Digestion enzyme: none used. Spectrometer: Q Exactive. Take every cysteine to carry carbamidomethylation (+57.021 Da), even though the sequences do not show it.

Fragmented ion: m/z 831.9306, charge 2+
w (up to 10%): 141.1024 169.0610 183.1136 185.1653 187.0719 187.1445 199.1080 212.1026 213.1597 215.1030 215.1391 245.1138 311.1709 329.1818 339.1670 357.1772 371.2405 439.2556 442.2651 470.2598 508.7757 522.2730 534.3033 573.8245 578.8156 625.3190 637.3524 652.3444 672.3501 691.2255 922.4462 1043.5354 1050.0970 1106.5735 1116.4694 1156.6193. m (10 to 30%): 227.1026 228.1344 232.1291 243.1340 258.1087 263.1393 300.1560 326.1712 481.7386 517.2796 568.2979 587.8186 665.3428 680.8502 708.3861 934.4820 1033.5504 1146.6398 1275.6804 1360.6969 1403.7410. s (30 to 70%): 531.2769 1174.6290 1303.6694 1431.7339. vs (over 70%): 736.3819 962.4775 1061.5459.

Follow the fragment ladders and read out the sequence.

The precursor at m/z 831.9306 with charge 2+ has a neutral mass of 1661.847 Da.

Series: b; read from: N-terminus; start: a proton (1.007):
b2 215.1391: +214.1318 = possibly L/I + T
b3 371.2405: +156.1014 = R
b4 534.3033: +163.0628 = Y
b5 665.3428: +131.0395 = M
b6 736.3819: +71.0391 = A
b8 962.4775: +226.0956 = possibly E + P
b9 1061.5459: +99.0684 = V
b10 1174.6290: +113.0831 = L/I
b11 1303.6694: +129.0404 = E
b12 1360.6969: +57.0275 = G
b13 1431.7339: +71.0370 = A
Subtracting water and the last b ion from MH+: 213.11 = possibly G + R, or N + V

These singly charged ions give only part of the sequence: [214.1318]RYMA[226.0956]VLEGA[213.11]. Read L as L or I.

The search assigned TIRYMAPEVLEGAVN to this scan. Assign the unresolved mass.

TI weighs 214.132, for the gap of 214.1318.
PE weighs 226.095, for the gap of 226.0956.
VN weighs 213.111, for the gap of 213.11.
Total: 1661.845 Da calculated, 1661.847 Da from the precursor.

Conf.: 99%
Annotated peaks: 1061.55 [b9] | 962.48 [b8] | 736.38 [b6] | 531.28 [b9²⁺] | 1431.73 [b13] | 1174.63 [b10] | 1303.67 [b11] | 300.16 [LEG internal] | 232.13 [y2] | 1146.64 [a10] | 326.17 [PEV internal] | 1403.74 [a13] | 243.13 [LE internal] | 1360.70 [b12] | 227.10 [PE internal] | 665.34 [b5] | 481.74 [b8²⁺] | 1033.55 [a9] | 708.39 [a6] | 517.28 [b4-NH3] | 258.11 [EGA internal] | 934.48 [a8] | 1275.68 [a11] | 680.85 [b12²⁺] | 228.13 [GAV internal] | 587.82 [b10²⁺] | 568.30 [PEVLE internal] | 213.16 [VL internal] | 215.14 [b2] | 357.18 [EGAV internal] | 652.34 [b11²⁺] | 1156.62 [b10-H2O] | 215.10 [y2-NH3] | 371.24 [b3] | 187.07 [EG internal] | 187.14 [a2] | 1043.54 [b9-H2O] | 185.17 [VL-CO internal] | 625.32 [PEVLEG internal] | 534.30 [b4] | 199.11 [PE-CO internal] | 637.35 [a5] | 169.06 [EG-H2O internal] | 439.26 [PEVL internal] | 578.82 [b10-H2O²⁺] | 522.27 [b9-H2O²⁺]